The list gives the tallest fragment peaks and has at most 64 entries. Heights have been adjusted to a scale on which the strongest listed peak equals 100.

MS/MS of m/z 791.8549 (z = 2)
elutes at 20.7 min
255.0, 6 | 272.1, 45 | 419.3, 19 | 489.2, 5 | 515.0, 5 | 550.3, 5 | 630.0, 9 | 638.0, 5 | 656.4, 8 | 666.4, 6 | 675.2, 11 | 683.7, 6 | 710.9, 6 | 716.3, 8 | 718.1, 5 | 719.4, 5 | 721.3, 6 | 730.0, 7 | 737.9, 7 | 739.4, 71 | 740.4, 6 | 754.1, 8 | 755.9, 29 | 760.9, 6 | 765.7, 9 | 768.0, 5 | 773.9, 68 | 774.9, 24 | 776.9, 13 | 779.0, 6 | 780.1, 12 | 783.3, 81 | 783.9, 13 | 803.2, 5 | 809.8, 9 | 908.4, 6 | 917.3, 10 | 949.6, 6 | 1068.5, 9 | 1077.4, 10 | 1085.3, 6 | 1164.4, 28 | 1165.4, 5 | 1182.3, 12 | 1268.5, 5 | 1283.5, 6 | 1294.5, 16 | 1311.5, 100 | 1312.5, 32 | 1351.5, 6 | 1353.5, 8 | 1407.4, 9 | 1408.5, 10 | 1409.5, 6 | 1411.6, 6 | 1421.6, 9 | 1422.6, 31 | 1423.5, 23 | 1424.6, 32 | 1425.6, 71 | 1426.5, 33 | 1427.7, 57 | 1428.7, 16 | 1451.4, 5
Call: (tmtpro)-NSC(cam)NQC(cam)NEPR
Estimated confidence: 99%
Molecular formula: C54[13C]7H100N20[15N]2O23S2
Calculated mass: 1581.6949 Da
Precursor error: +0.2 ppm
Explained intensity: 40%
Backbone bonds with an ion: 9 of 9
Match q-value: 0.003
From protein: TATA-binding protein-associated factor 2N (TAF15, Q92804)
Protein positions: 374-383
Organism: Homo sapiens
Order not fixed by the main ion series: none
What each peak is:
1311.5: b8
783.3: parent-H2O^2+
272.1: y2
1312.5: b8 iso1
1164.4: y9
419.3: b1
1294.5: b8-NH3
1182.3: b7
780.1: b4
675.2: y5
1408.5: b9
1077.4: y8
917.3: y7
1068.5: b6
255.0: y2-NH3
1283.5: a8
666.4: b3
908.4: b5
1409.5: b9 iso1
515.0: y4
803.2: y6
489.2: b2-NH3

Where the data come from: organism=Homo sapiens. The proteins were cleaved with trypsin. Spectra were recorded on Q Exactive HF using CID fragmentation. Expect fragment mass errors of up to 0.5 m/z.